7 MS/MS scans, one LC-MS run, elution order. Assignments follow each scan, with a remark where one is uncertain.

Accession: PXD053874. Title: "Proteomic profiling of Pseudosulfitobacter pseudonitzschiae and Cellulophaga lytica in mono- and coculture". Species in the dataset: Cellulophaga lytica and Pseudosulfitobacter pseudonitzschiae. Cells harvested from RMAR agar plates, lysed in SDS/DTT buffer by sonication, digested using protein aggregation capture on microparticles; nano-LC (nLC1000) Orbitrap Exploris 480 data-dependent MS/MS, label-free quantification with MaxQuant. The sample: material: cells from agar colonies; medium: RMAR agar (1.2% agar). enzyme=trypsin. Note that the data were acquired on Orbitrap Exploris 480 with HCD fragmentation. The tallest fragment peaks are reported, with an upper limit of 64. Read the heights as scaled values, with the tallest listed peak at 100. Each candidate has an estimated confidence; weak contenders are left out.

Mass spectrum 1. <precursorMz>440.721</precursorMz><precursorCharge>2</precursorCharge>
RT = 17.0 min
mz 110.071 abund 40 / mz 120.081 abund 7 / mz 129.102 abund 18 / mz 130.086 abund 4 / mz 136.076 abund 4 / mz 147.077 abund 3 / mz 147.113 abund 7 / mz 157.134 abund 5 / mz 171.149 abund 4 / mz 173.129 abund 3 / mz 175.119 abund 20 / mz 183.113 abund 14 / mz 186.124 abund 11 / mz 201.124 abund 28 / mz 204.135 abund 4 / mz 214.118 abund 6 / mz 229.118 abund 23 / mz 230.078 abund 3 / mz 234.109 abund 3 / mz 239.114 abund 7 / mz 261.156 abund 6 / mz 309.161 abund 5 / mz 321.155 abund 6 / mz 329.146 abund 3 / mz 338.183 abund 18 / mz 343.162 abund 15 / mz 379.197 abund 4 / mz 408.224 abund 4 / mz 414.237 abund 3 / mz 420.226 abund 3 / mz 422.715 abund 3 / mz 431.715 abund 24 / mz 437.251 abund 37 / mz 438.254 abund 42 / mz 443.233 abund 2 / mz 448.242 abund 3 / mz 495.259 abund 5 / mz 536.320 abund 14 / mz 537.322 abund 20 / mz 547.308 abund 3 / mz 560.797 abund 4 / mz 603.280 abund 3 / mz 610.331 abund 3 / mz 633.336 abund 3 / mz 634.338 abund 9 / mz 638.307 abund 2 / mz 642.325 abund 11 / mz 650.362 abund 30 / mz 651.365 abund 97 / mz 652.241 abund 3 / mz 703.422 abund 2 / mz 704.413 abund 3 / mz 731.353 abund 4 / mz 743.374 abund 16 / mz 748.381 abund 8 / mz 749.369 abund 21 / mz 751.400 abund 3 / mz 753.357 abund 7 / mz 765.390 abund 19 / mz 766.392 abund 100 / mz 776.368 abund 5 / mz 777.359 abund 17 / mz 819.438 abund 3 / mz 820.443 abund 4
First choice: HTFSFGGK
How sure: 98%
Other candidates: none found
Modifications: none; Matched intensity: 20%; From protein: FeS assembly protein SufD (Celly_1515, F0R9K7); Precursor neutral mass: 879.427 Da
Ion assignments: [(110.071, "immonium H"), (120.081, "immonium F"), (129.102, "y1-18"), (130.086, "y1-17"), (147.113, "y1"), (186.124, "y2-18"), (204.135, "y2"), (239.114, "b2"), (261.156, "y3"), (408.224, "y4"), (431.715, "precursor-18^2"), (495.259, "y5"), (642.325, "y6"), (743.374, "y7")]

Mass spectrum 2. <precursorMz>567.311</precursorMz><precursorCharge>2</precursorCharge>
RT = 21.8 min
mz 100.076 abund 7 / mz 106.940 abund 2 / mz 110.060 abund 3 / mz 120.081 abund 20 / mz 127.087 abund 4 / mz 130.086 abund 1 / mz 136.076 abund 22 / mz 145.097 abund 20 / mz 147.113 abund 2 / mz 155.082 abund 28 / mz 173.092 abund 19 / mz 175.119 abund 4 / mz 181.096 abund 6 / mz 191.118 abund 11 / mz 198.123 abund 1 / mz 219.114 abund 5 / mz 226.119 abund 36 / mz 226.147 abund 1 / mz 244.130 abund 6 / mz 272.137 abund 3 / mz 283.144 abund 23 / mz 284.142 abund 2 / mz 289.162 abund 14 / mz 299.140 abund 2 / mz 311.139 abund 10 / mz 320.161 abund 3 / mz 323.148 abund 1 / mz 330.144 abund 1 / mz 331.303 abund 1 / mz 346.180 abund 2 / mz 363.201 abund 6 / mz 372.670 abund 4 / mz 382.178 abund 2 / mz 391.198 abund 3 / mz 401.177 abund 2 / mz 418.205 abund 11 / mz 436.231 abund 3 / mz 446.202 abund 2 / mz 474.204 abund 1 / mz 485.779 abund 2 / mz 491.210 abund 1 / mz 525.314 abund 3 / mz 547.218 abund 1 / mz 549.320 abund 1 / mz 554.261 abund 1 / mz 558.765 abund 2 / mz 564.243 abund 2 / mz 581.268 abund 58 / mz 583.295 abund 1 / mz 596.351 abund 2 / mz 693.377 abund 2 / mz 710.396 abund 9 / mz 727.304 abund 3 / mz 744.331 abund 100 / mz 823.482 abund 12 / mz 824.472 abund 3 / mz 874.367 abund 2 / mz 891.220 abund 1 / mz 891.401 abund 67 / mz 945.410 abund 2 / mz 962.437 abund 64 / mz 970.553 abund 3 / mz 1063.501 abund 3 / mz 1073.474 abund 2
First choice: YFINAHLQK
How sure: 90%
Other candidates: none found
Modifications: none; Matched intensity: 17%; From protein: TPR domain protein (Celly_1384, F0RHU7); Precursor neutral mass: 1132.607 Da
Ion assignments: [(120.081, "immonium F"), (130.086, "y1-17"), (136.076, "immonium Y"), (147.113, "y1"), (283.144, "a2"), (311.139, "b2"), (485.779, "y8^2"), (525.314, "y4"), (596.351, "y5"), (693.377, "y6-17"), (710.396, "y6"), (823.482, "y7"), (970.553, "y8")]

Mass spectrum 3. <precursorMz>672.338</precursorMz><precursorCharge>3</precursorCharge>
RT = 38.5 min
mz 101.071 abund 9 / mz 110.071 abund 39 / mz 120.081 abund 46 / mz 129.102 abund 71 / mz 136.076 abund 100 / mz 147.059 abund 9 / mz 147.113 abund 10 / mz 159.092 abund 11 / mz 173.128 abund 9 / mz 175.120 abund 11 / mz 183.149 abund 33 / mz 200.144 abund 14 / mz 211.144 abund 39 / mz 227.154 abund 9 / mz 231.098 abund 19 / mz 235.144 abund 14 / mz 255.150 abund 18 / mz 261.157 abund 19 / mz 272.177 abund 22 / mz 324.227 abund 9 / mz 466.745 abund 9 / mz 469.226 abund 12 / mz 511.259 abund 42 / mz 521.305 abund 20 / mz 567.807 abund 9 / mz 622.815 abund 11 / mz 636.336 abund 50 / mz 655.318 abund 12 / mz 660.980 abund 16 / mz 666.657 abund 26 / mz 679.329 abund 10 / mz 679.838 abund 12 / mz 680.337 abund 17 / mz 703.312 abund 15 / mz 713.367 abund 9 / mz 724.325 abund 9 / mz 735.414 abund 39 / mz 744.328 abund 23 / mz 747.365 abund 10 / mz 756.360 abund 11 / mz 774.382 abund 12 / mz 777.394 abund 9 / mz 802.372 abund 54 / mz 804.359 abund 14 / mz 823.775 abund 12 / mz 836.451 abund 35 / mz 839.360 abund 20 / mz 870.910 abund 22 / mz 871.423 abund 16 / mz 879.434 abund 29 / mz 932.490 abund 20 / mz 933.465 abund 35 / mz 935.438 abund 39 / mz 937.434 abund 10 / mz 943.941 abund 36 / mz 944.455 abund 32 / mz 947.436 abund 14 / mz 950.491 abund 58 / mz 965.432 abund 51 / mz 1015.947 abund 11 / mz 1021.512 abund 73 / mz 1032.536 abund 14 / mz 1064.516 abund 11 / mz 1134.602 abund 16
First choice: SKDWEGVYVNTVDFLNK picked at isotope +1
How sure: 99%
Other candidates: none found
Modifications: none; Matched intensity: 46%; From protein: Uncharacterized protein (Celly_0552, F0RAJ4); Precursor neutral mass: 2013.992 Da (M+1 peak)
Ion assignments: [(120.081, "immonium F"), (129.102, "y1-18"), (136.076, "immonium Y"), (147.113, "y1"), (159.092, "immonium W"), (261.157, "y2"), (466.745, "y8-18^2"), (521.305, "y4"), (636.336, "y5"), (703.312, "b6"), (735.414, "y6"), (774.382, "a7"), (802.372, "b7"), (836.451, "y7"), (932.490, "y8-18"), (933.465, "y8-17"), (947.436, "b8-18"), (950.491, "y8"), (965.432, "b8"), (1032.536, "y9-17"), (1064.516, "b9")]

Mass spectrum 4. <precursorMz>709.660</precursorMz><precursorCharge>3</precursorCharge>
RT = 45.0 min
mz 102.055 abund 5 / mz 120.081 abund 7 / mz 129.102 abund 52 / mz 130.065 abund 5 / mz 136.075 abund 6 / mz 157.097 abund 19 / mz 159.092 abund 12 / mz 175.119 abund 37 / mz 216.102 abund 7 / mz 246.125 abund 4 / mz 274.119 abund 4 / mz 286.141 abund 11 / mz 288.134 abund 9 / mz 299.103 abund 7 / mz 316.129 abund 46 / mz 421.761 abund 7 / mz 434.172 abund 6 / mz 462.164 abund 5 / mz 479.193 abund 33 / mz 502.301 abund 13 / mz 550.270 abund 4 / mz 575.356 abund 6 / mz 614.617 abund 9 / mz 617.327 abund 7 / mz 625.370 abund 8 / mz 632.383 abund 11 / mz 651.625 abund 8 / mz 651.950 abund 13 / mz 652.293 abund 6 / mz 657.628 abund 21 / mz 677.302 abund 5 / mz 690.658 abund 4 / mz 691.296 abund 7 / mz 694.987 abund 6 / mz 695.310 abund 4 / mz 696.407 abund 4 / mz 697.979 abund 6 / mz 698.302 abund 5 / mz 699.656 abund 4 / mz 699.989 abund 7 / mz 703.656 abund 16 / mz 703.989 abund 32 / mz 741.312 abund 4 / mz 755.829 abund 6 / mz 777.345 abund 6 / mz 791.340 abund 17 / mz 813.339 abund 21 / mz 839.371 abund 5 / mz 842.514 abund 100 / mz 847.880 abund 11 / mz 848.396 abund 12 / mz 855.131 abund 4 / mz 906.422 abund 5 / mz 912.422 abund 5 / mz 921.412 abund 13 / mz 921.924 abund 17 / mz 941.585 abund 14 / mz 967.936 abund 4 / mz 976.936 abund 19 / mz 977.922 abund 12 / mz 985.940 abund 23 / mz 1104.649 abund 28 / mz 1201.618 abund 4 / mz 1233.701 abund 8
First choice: GVEFLTVPSSYYEDVLDR and a calcium ion in place of two protons (+37.947 Da), position not fixed by the fragments
How sure: 40%
Other candidates: none found
Precursor neutral mass: 2125.958 Da
Ion assignments: [(102.055, "immonium E"), (120.081, "immonium F"), (129.102, "a2"), (136.075, "immonium Y"), (157.097, "b2"), (175.119, "y1"), (286.141, "b3"), (502.301, "y4"), (614.617, "y15^3"), (617.327, "y5"), (657.628, "y16^3"), (691.296, "y11^2"), (703.656, "precursor-18^3"), (703.989, "precursor-17^3"), (791.340, "y13^2"), (839.371, "y14-17^2"), (847.880, "y14^2"), (912.422, "y15-18^2"), (921.412, "y15^2"), (976.936, "y16-18^2"), (985.940, "y16^2")]

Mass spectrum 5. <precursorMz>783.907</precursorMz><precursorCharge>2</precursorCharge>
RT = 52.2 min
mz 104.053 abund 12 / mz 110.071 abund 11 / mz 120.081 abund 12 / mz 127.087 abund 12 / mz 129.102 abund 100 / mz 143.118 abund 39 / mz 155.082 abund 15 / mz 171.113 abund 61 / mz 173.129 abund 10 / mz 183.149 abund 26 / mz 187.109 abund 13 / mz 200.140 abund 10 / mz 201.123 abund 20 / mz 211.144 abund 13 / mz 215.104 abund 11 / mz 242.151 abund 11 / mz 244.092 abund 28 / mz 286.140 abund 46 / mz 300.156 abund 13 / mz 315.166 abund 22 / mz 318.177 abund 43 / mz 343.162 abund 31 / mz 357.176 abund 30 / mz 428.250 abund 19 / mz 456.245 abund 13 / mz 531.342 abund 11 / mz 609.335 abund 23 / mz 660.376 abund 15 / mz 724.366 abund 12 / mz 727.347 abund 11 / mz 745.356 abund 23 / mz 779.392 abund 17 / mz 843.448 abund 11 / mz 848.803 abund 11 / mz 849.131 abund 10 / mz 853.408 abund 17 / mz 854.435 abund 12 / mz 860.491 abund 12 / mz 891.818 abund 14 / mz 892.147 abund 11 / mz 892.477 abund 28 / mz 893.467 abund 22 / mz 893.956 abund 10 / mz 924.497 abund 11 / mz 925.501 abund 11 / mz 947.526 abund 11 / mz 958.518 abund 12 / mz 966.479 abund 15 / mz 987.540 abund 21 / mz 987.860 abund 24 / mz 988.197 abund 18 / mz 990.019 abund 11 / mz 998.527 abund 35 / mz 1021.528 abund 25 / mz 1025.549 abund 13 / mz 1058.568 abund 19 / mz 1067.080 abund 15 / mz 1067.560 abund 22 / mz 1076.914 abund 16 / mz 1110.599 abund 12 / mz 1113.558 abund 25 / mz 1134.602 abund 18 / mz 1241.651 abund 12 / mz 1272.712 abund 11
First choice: VADFLELGELFAKD
How sure: 90%
Other candidates: none found
Modifications: none; Matched intensity: 23%; From protein: succinate dehydrogenase (Celly_1407, F0RHX0); Precursor neutral mass: 1565.799 Da
Ion assignments: [(120.081, "immonium F"), (143.118, "a2"), (171.113, "b2"), (286.140, "b3"), (300.156, "int. ELG"), (315.166, "y3-18"), (779.392, "y7"), (892.477, "y8"), (1021.528, "y9"), (1134.602, "y10")]

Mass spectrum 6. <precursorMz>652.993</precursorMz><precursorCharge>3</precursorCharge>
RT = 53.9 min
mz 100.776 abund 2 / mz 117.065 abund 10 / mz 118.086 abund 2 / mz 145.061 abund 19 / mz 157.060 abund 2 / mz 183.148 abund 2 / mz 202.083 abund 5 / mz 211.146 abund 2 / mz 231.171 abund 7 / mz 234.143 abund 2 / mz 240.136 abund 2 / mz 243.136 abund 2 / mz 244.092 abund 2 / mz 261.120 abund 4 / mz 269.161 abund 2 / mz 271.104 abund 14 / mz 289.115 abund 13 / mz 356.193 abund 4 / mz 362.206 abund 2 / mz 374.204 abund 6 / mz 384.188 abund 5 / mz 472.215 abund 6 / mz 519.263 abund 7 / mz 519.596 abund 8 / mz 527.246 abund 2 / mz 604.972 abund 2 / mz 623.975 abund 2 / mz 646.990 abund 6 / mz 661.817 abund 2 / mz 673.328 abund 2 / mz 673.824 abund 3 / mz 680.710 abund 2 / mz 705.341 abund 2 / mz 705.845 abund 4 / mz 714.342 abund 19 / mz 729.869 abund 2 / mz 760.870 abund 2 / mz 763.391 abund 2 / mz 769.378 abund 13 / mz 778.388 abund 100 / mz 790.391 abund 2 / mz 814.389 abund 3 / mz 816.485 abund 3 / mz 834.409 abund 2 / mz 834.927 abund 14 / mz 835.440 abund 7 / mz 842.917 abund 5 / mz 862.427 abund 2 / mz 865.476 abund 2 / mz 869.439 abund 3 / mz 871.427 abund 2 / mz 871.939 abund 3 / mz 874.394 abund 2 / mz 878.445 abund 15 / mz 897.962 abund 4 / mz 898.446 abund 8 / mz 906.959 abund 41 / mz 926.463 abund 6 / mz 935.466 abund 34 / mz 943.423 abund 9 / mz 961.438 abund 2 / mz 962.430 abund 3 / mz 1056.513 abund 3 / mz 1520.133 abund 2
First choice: SGGSIPIVSLFEQELQSK and a calcium ion in place of two protons (+37.947 Da), position not fixed by the fragments
How sure: 90%
Other candidates: none found
From protein: Beta-Ala-His dipeptidase (Celly_1612, F0RA92); Precursor neutral mass: 1955.957 Da
Ion assignments: [(117.065, "a2"), (145.061, "b2"), (183.148, "int. IP-28"), (202.083, "b3"), (211.146, "int. IP"), (234.143, "y2"), (243.136, "int. EL"), (261.120, "a4"), (271.104, "b4-18"), (289.115, "b4"), (362.206, "y3"), (384.188, "b5-18"), (604.972, "y16^3"), (646.990, "precursor-18^3"), (673.328, "y11^2"), (673.824, "y11^2 M+1"), (729.869, "y12^2"), (769.378, "y13-18^2"), (778.388, "y13^2"), (834.927, "y14^2"), (869.439, "y15-18^2"), (878.445, "y15^2"), (897.962, "y16-18^2"), (898.446, "y16-17^2"), (906.959, "y16^2"), (926.463, "y17-18^2"), (935.466, "y17^2")]

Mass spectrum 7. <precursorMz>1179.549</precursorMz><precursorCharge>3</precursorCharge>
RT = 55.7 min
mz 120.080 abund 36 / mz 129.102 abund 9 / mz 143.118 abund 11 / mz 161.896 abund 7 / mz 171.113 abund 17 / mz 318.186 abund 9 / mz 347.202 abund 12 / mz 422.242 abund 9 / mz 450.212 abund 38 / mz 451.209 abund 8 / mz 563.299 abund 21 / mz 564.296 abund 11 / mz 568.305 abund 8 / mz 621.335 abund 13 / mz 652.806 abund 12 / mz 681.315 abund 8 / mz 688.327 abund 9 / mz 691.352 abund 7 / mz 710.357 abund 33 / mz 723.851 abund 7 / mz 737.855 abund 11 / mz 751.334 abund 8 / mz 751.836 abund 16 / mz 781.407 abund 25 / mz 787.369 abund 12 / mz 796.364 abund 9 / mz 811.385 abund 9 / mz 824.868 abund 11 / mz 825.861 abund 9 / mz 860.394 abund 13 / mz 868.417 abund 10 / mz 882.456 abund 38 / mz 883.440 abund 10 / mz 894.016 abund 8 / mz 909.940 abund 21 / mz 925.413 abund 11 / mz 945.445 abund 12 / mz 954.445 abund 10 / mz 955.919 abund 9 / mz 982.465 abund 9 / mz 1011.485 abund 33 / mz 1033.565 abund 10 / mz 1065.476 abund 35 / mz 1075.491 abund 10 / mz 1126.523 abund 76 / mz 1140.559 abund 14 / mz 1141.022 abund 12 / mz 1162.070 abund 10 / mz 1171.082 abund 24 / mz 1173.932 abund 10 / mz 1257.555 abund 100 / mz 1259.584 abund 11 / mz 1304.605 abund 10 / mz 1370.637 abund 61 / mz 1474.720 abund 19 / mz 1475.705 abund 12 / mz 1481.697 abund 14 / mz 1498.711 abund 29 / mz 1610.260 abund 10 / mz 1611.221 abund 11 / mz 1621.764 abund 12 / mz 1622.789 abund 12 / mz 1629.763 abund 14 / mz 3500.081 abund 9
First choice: AVFPNTTNHYDTLFGGTAMQLMDETAFICATR
How sure: 90%
Other candidates: none found
From protein: Thioesterase superfamily protein (Celly_2280, F0RGA9); Precursor neutral mass: 3535.625 Da
Ion assignments: [(120.080, "immonium F"), (143.118, "a2"), (171.113, "b2"), (318.186, "b3"), (347.202, "y3"), (450.212, "y4"), (563.299, "y5"), (681.315, "b12^2"), (710.357, "y6"), (737.855, "b13^2"), (781.407, "y7"), (811.385, "b14^2"), (868.417, "b16^2"), (882.456, "y8"), (909.940, "b17-18^2"), (945.445, "b18-18^2"), (954.445, "b18^2"), (982.465, "b9"), (1011.485, "y9"), (1075.491, "b20-17^2"), (1126.523, "y10"), (1140.559, "b21^2"), (1257.555, "y11"), (1370.637, "y12"), (1474.720, "b13"), (1481.697, "y13-17"), (1498.711, "y13"), (1610.260, "y29^2"), (1621.764, "b14"), (1629.763, "y14")]